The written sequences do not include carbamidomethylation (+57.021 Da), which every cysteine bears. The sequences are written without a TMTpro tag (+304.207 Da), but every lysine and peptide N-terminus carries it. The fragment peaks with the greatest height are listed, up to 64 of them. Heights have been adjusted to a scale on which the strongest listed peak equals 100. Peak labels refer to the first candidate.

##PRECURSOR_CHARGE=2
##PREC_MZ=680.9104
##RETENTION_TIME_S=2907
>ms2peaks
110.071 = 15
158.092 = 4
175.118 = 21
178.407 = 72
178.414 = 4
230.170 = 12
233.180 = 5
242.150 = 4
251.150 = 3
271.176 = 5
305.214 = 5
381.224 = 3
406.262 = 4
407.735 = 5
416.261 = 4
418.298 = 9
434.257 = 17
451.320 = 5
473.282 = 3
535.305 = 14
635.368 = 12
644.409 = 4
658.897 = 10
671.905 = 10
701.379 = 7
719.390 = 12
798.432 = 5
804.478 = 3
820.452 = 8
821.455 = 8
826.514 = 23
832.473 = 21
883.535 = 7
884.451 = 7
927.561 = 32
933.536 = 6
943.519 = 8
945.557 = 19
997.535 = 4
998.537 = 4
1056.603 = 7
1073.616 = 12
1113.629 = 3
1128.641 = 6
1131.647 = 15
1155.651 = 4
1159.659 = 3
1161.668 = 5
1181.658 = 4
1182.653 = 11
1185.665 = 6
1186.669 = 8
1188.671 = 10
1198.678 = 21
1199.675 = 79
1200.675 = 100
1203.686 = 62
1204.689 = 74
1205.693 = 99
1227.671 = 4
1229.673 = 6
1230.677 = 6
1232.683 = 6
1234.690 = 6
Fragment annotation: 158.092: y(1)-NH3; 175.118: y(1); 271.176: y(2)-NH3; 305.214: tag ion; 406.262: a(1); 416.261: y(3); 434.257: b(1); 535.305: b(2); 671.905: precursor-H2O²⁺; 701.379: b(4)-H2O; 719.390: b(4); 804.478: a(5); 826.514: y(7); 832.473: b(5); 927.561: y(8); 945.557: b(6); 1073.616: b(7)
Putative IDs:
1. ETPSLLQLR - 0.99
Formula: C54[13C]7H106N14[15N]2O18
Monoisotopic mass: 1359.8047 Da
Explained intensity: 22%
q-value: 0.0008
Precursor neutral mass: 1359.806 Da
Order taken from the database: P3-S4

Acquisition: The sample under study is from Homo sapiens. Experimental condition: strain: HCT116; material: cell lysate; extract: soluble fraction after 48-58 °C heat gradient; multiplexed treatments: water control, O-acetyl-ADP-ribose, ADP-ribose, nicotinamide, NAD, AMP (1 mM each). The peptides result from digestion with trypsin. Precursors were fragmented using HCD; instrument: Orbitrap Fusion Lumos.